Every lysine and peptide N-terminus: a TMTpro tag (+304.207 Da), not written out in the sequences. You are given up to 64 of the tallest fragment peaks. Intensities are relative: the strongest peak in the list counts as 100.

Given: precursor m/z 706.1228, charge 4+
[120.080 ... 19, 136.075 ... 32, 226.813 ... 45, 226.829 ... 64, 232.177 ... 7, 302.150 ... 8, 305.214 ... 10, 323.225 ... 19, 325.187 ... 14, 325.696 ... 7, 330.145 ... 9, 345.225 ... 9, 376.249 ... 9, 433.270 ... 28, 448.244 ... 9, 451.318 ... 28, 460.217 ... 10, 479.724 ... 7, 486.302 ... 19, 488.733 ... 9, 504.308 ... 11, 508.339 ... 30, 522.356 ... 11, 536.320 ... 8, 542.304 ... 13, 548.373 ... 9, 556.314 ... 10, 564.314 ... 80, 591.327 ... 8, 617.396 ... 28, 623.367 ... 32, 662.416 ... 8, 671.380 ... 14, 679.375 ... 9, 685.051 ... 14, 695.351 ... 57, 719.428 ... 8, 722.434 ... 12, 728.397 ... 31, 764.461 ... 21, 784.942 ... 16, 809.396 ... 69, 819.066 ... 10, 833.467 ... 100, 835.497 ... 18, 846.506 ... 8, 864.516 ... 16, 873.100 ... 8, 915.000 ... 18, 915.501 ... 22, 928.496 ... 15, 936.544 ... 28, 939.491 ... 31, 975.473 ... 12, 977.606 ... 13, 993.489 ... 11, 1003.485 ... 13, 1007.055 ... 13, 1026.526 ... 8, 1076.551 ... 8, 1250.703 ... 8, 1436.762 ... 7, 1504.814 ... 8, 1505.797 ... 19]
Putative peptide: AGMMNPSYPLNYMEKPLTR (confidence 0.99)
Molecular formula: C113[13C]14H203N27[15N]4O34S3 | Precursor mass error: -0.0 ppm | Intensity explained: 45% | Bond coverage: 11 of 18 | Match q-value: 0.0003 | Measured neutral mass: 2820.462 Da | Order taken from the database: P6-S7, Y12-K15, P16-R19
Marked peaks: 136.075: immonium Y; 305.214: intact tag; 325.187: PLN internal; 376.249: b(1); 433.270: b(2); 486.302: y(4); 536.320: a(3); 564.314: b(3); 671.380: y(8)^2+; 695.351: b(4); 728.397: y(9)^2+; 784.942: y(10)^2+; 809.396: b(5); 833.467: y(11)^2+; 915.000: y(12)^2+; 915.501: y(12)^2+ isotope; 975.473: b(7)-18; 993.489: b(7); 1007.055: y(14)^2+

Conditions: Protein digestion was performed with trypsin. Acquisition was done on Orbitrap Fusion Lumos.